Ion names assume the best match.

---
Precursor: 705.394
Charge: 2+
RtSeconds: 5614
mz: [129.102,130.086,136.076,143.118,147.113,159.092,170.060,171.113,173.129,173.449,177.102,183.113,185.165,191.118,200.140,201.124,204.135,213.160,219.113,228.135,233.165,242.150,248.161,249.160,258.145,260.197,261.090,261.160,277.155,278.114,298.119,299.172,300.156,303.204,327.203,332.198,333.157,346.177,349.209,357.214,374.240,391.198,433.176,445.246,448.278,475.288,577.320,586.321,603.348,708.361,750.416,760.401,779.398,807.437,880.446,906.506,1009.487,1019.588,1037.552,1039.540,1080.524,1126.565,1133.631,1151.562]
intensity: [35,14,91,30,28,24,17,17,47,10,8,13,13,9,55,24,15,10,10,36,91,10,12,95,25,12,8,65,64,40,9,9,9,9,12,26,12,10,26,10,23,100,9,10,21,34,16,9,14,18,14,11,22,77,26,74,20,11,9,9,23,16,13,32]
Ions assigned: 147.113 (y1 +K) | 260.197 (y2 +L) | 374.240 (y3 +N) | 475.288 (y4 +T) | 750.416 (y6 +FQ) | 906.506 (y8 +VG) | 1019.588 (y9 +I) | 1133.631 (y10 +N) | 277.155 (b2 +LY) | 391.198 (b3 +N) | 603.348 (b5 +IV) | 807.437 (b7 +GF) | 129.102 (y1-H2O) | 130.086 (y1-NH3) | 357.214 (y3-NH3) | 445.246 (y8-NH3²⁺) | 586.321 (b5-NH3) | 249.160 (a2) | 185.165 (int IV-CO) | 200.140 (int NI-CO) | 213.160 (int IV) | 228.135 (int NI) | 278.114 (int YN) | 327.203 (int NIV) | 333.157 (int GFQ) | 136.076 (Y immonium)
First choice: LYNIVGFQTNLK
Match confidence: near certain
Mods: none | Theoretical neutral mass: 1408.7715 Da | Bonds covered: 10 of 11 | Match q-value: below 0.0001 | From protein: Methylenetetrahydrofolate--tRNA-(uracil-5-)-methyltransferase TrmFO (trmFO, Q8REM9) | Species: Fusobacterium nucleatum | Neutral mass: 1408.773 Da | Residues whose order the peaks leave open: L1-Y2
Probably co-isolated: LFAAETAMEVTTK [z=2] - 248.161 (y2) | 261.160 (b2) | 332.198 (b3) | 349.209 (y3) | 448.278 (y4) | 577.320 (y5) | 708.361 (y6) | 779.398 (y7) | 880.446 (y8) | 1009.487 (y9) | 1080.524 (y10) | 1151.562 (y11)

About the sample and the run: Sample origin: Fusobacterium nucleatum subsp. nucleatum ATCC 23726. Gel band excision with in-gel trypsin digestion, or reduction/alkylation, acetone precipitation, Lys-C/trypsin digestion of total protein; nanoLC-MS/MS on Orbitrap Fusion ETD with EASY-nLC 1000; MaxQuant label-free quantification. The sample: strain: ATCC 23726; material: cells; genome: NZ_CP028109.1. The peptides come from proteins digested with trypsin. Precursors were fragmented using HCD; instrument: Orbitrap Fusion.